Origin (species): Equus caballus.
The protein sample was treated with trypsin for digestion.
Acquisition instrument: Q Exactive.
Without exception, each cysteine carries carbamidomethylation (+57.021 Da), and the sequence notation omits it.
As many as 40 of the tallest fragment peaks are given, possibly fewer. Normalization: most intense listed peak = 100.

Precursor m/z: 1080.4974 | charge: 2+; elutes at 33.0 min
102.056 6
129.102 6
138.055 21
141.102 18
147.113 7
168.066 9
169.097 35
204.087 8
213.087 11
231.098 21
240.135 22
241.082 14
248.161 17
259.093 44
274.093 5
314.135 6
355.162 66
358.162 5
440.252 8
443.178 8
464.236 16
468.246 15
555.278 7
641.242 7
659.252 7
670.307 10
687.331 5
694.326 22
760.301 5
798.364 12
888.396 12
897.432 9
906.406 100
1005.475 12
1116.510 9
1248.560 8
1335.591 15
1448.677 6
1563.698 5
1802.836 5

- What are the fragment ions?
  147.113  y1
248.161  y2
464.236  y4
694.326  y6
906.406  y8
1005.475  y9
1248.560  y11
1335.591  y12
1448.677  y13
1563.698  y14
1802.836  y17
259.093  b2
358.162  b3
129.102  y1-18
888.396  y8-18
1116.510  y10-17
241.082  b2-18
102.056  a1
231.098  a2
141.102  int(PA-28)
169.097  int(PA)
213.087  int(PD)
240.135  int(PAA)
314.135  int(PDT)
355.162  int(PAAD)
443.178  int(PDTE)
468.246  int(PAADL)
555.278  int(PAADLS)
659.252  int(PDTESE)

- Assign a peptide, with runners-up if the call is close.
  #1 EEVPAADLSDQVPDTESETK (confidence 0.99)

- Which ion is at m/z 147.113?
  m/z: 147.113 | Ion: y1 | Description: the last residue (K), charge 1+

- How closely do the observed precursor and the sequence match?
  From the calculated m/z, 1080.4950, an error of +2.3 ppm follows.